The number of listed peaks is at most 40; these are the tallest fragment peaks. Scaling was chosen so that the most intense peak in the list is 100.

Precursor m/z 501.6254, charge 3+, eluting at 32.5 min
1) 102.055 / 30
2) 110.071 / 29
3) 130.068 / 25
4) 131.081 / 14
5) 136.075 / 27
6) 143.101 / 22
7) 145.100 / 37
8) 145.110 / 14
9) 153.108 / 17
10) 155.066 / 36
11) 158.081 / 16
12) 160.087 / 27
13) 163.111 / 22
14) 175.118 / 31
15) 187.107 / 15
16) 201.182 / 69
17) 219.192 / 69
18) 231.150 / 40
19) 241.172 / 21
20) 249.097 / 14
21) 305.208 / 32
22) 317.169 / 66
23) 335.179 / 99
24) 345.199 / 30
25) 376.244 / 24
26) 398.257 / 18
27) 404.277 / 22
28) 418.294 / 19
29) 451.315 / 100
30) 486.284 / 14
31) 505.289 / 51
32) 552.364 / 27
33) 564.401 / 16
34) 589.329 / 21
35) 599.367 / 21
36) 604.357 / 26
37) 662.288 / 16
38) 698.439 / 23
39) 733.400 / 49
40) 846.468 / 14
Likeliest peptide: [+304.2054]-ALDEFATK[+304.2054], probability 0.98
Modified residues: an iTRAQ 8-plex tag on the N-terminus and an iTRAQ 8-plex tag on K8; Precursor mass error: -3.9 ppm; Explained intensity: 23%; Backbone bonds with an ion: 5 of 7; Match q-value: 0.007; Protein: Spectrin alpha chain (C7M84_018870, A0A3R7LUE4); Residues: 529-536; Protein's organism: Penaeus vannamei
Marked peaks: 451.315 is y1, 733.400 is b4, 305.208 is cleaved tag, 102.055 is imm E, 552.364 is y2, 604.357 is b3, 376.244 is b1

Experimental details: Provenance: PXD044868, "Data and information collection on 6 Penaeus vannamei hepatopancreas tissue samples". The sample derives from Penaeus vannamei. Conditions of this sample: material: hepatopancreas; treatment: white spot syndrome virus infection; time: 12 h post infection. For digestion, trypsin was used. These spectra were measured on Q Exactive HF.